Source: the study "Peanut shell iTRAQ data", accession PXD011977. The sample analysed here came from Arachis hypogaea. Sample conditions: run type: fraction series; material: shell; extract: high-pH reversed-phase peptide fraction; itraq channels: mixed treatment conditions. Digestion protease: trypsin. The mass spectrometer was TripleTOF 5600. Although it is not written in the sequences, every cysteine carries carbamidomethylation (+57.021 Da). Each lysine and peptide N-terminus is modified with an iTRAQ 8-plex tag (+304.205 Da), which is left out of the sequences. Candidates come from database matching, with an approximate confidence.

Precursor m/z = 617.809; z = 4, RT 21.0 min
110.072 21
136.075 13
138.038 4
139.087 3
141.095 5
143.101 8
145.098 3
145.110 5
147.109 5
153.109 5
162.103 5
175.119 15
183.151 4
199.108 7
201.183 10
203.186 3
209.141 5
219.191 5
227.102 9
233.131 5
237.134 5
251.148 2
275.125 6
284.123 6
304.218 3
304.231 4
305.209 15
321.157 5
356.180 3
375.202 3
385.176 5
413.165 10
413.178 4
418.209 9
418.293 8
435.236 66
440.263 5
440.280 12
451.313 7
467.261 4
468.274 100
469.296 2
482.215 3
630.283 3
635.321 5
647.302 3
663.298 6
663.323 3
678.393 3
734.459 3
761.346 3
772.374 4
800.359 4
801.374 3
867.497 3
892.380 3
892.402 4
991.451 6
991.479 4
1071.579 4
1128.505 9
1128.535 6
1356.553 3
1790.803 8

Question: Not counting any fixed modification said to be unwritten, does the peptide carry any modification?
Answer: No modification to report.

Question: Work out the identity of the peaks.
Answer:
ion	m/z
y1	175.12
y3	435.24
y6	761.35
y7	892.40
y8	991.48
y9	1128.54
y15	1790.80
y16+++	635.32
b1	468.27
y2-NH3	321.16
y3-NH3	418.21
y5-NH3	630.28
a1	440.28
internal PE-CO	199.11
internal HV-CO	209.14
internal PE	227.10
internal HV	237.13
internal HH	275.13
internal PEG	284.12
internal PEGE	413.17
internal HVMN	482.22
H immonium	110.07
Y immonium	136.08

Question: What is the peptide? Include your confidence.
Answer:
1. YPIPEGEIHHVMNPDPYR - secure, 99%

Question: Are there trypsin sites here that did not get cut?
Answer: Missed cleavages: none.